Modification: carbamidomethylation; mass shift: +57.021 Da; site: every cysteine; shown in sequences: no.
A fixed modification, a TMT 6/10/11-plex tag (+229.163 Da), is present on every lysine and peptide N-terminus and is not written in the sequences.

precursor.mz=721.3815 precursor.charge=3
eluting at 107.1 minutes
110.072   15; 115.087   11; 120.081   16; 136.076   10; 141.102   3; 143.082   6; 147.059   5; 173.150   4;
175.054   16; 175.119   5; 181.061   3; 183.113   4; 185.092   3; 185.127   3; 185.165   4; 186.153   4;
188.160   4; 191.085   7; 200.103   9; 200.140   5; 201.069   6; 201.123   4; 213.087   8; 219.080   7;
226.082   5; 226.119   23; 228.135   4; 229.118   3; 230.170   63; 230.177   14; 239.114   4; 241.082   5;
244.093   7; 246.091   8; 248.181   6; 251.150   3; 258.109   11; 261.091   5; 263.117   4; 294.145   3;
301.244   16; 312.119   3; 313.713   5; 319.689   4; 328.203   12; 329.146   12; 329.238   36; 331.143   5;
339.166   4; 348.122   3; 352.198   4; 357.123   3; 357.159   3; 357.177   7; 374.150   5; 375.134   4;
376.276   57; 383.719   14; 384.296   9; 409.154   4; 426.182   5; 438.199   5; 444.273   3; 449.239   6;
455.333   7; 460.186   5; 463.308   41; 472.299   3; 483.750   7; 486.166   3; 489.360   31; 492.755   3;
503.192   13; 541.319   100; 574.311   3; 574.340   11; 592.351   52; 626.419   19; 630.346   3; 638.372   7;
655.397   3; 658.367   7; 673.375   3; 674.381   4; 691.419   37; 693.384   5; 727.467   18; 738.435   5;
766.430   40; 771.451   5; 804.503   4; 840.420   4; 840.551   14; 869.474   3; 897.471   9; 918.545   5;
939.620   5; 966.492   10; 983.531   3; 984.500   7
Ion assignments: [(376.276, "y1"), (463.308, "y2"), (592.351, "y3"), (691.419, "y4"), (804.503, "y5"), (918.545, "y6"), (329.238, "b1"), (541.319, "b3"), (638.372, "b4"), (766.430, "b5"), (897.471, "b6"), (984.500, "b7"), (574.340, "y3-H2O"), (966.492, "b7-H2O"), (301.244, "a1"), (738.435, "a5"), (869.474, "a6"), (185.092, "internal PD-CO"), (191.085, "internal MS-CO"), (200.140, "internal NL-CO"), (201.069, "internal MS-H2O"), (201.123, "internal VE-CO"), (213.087, "internal PD"), (219.080, "internal MS"), (226.082, "internal EN-H2O"), (226.119, "internal PQ"), (228.135, "internal NL"), (229.118, "internal VE"), (244.093, "internal EN"), (261.091, "internal ME"), (339.166, "internal ENL-H2O"), (348.122, "internal SME"), (357.123, "internal MEN-H2O"), (357.159, "internal PQM"), (357.177, "internal ENL"), (375.134, "internal MEN"), (438.199, "internal PDPQ"), (230.170, "whole tag")]
Proposed sequence: VPDPQMSMENLVESK
Conf.: 99%
Formula: C87[13C]8H158N20[15N]2O30S2 | Precursor error: +2.9 ppm | Bonds covered: 12 of 14

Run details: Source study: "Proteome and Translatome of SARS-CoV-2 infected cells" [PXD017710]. organism=Homo sapiens. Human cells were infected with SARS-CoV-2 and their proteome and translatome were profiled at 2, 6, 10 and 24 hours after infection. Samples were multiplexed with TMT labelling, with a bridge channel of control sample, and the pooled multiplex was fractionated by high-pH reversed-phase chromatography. Sample details: run type: fraction series; material: cells; fraction: 4. The proteins underwent trypsin digestion. Instrument: Q Exactive HF; fragmentation: HCD.